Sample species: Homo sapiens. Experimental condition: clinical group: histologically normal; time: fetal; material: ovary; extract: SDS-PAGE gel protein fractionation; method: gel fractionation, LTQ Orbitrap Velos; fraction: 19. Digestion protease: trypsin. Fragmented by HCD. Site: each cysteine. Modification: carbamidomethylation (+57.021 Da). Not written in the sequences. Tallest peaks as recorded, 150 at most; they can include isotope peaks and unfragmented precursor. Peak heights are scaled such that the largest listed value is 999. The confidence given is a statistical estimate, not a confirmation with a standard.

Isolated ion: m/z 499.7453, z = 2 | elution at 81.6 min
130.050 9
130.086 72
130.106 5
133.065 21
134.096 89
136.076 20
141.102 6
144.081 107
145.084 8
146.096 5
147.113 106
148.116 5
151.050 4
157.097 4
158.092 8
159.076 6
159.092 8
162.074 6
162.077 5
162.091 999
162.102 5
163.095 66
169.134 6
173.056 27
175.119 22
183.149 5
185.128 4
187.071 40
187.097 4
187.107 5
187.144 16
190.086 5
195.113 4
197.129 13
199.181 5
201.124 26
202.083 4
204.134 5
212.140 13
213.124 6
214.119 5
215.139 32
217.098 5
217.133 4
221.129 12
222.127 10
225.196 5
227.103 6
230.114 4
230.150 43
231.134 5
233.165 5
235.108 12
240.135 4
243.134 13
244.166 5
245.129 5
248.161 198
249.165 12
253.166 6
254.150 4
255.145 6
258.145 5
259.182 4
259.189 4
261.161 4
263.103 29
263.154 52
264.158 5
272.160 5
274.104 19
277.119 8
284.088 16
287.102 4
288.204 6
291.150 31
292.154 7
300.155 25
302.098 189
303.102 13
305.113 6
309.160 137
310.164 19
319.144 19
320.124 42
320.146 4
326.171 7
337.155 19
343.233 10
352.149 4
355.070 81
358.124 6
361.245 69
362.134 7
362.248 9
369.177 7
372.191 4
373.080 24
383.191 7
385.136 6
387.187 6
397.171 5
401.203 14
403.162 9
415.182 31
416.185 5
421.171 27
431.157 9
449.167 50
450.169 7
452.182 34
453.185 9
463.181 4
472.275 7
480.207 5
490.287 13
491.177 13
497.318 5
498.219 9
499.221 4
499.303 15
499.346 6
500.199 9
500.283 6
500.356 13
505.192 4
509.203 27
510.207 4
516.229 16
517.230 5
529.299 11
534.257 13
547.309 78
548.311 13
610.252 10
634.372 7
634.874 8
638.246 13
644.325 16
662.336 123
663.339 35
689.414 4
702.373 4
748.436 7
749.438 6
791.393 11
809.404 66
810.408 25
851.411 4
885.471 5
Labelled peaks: 147.113 -> y1 +K; 248.161 -> y2 +T; 361.245 -> y3 +L; 490.287 -> y4 +E; 547.309 -> y5 +G; 662.336 -> y6 +D; 809.404 -> y7 +F; 190.086 -> b1 +(+42.01)-F; 337.155 -> b2 +F; 452.182 -> b3 +D; 509.203 -> b4 +G; 638.246 -> b5 +E; 130.086 -> y1-NH3; 230.150 -> y2-H2O; 231.134 -> y2-NH3; 343.233 -> y3-H2O; 472.275 -> y4-H2O; 529.299 -> y5-H2O; 644.325 -> y6-H2O; 791.393 -> y7-H2O; 319.144 -> b2-H2O; 162.091 -> a1; 309.160 -> a2; 610.252 -> a5; 159.076 -> internal GE-CO; 173.056 -> internal DG; 187.071 -> internal GE; 187.144 -> internal LT-CO; 197.129 -> internal LT-H2O; 215.139 -> internal LT; 235.108 -> internal FD-CO; 243.134 -> internal EL; 263.103 -> internal FD; 284.088 -> internal DGE-H2O; 300.155 -> internal GEL; 302.098 -> internal DGE; 320.124 -> internal FDG; 401.203 -> internal GELT; 415.182 -> internal DGEL; 449.167 -> internal FDGE; 148.116 -> y1 isotope; 163.095 -> a1 isotope; 249.165 -> y2 isotope; 303.102 -> internal DGE isotope; 310.164 -> a2 isotope; 320.146 -> b2-H2O isotope; 362.248 -> y3 isotope; 416.185 -> internal DGEL isotope; 450.169 -> internal FDGE isotope; 453.185 -> b3 isotope; 510.207 -> b4 isotope; 548.311 -> y5 isotope; 663.339 -> y6 isotope; 810.408 -> y7 isotope
Top hit: (+42.01)-FFDGELTK
Posterior probability: 99%
Close rivals: none close
Mass error: +0.4 ppm; Explained intensity: 73%; Cleavages seen: 7 of 7; From protein: Glucosamine-6-phosphate deaminase 1 (GNPDA1, P46926); Precursor neutral mass: 997.476 Da